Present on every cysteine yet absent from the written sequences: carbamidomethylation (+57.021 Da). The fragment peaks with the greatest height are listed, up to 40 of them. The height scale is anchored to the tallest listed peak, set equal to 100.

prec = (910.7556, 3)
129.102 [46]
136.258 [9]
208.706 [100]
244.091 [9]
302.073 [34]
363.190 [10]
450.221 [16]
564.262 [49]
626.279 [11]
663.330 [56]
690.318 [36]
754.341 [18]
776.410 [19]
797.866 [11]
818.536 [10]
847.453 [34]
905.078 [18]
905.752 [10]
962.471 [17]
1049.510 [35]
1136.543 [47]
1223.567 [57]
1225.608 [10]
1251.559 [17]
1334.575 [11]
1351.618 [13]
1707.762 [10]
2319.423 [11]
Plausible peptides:
1. LKDEGDHNNLDQQSSSDAIVNSSEK (confidence 0.99)
Modifications: none
Molecular formula: C109H176N34O48
Mass error: +2.7 ppm
Explained intensity: 72%
Bond coverage: 13 of 24
Observed mass: 2729.245 Da
Stretches of unproven order: L1-L10, S23-K25
Peaks accounted for: 129.102 (y1-H2O), 244.091 (internal DQ), 363.190 (y3), 450.221 (y4), 564.262 (y5), 626.279 (b11^2), 663.330 (y6), 690.318 (b12^2), 754.341 (b13^2), 776.410 (y7), 797.866 (b14^2), 847.453 (y8), 905.078 (parent-NH3^3), 962.471 (y9), 1049.510 (y10), 1136.543 (b10), 1223.567 (y12), 1251.559 (b11), 1351.618 (y13)

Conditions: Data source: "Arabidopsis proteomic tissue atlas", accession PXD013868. Taxonomy: Arabidopsis thaliana. The sample: strain: Columbia-0; genotype: wild type. Peptides were generated by digestion with trypsin. Fragmentation was carried out by HCD, with Q Exactive HF as the instrument.